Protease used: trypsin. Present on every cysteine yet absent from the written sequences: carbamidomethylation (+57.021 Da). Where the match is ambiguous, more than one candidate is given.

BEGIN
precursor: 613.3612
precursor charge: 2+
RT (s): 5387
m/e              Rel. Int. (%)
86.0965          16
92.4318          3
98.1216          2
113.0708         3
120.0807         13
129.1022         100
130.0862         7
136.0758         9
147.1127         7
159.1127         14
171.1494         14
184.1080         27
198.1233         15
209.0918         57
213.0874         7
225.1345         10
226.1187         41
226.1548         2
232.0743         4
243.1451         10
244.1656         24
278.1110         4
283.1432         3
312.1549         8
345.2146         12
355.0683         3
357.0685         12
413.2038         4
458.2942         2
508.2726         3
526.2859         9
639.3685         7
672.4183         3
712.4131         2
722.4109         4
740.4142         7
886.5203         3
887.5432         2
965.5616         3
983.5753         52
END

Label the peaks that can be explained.
129.1022 y1-18 | 983.5753 y9 | 226.1187 b2-17 | 244.1656 y2 | 86.0965 L/I immonium | 345.2146 y3 | 243.1451 b2 | 225.1345 b2-18 | 526.2859 int(PDVTL) | 312.1549 int(PDV) | 147.1127 y1 | 639.3685 int(PDVTLL) | 130.0862 y1-17 | 413.2038 int(PDVT) | 965.5616 y9-18 | 672.4183 y6 | 886.5203 y8 | 458.2942 y4 | 226.1548 y2-18

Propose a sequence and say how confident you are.
NKPDVTLLTPK
Estimated probability: 99%